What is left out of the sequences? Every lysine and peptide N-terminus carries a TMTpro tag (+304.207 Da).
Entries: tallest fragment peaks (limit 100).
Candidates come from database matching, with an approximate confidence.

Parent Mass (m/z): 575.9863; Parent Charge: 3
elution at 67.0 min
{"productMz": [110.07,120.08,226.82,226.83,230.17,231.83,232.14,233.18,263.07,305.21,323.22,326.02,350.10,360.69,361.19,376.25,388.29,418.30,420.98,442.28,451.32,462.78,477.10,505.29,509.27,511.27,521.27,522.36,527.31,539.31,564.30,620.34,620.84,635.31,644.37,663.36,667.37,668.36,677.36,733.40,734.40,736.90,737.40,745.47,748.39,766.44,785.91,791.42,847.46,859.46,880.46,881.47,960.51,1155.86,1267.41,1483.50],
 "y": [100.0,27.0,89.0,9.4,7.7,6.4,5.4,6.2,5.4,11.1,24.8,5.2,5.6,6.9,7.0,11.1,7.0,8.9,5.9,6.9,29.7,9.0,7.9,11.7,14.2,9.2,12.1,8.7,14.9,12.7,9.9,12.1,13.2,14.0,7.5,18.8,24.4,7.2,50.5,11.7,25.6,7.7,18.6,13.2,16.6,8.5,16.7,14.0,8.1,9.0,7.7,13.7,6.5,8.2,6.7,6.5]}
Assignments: {"intact tag": 305.21, "b1": 376.25, "b2": 539.31, "y5": 644.37, "b3": 667.37, "b4": 766.44, "y7": 859.46, "y8": 960.51}
Match: AYQVTTNILNER
Chance of being right: 90%
Formula: C69[13C]7H125N19[15N]2O24
Calculated monoisotopic mass: 1724.9382 Da
Precursor mass error: -0.6 ppm
Matched intensity: 11%
Bonds covered: 6 of 11
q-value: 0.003
Source protein: ABC-type multidrug transporter with fused ATPase and permease domains (Bd2583, Q6MK31)
Residues: 136-147
Precursor neutral mass: 1724.937 Da
Order not fixed by the main ion series: T6-N7, I8-R12
Probable second peptide in the scan: SGDVAFVINTTSGR (3+, m/z 576.65): y2 232.14, y5 521.27, b3 564.30, y6 635.31, b4 663.36, b5 734.40, y7 748.39, y8 847.46, b6 881.47

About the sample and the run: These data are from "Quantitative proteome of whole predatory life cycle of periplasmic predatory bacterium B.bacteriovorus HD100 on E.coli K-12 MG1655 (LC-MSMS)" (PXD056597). Sample origin: Bdellovibrio bacteriovorus HD100. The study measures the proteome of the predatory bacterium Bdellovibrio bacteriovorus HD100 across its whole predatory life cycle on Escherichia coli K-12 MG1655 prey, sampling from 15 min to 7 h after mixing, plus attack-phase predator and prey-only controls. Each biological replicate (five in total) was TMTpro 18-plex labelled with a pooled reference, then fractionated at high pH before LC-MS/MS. The protease here was trypsin. Source instrument: Orbitrap Fusion Lumos.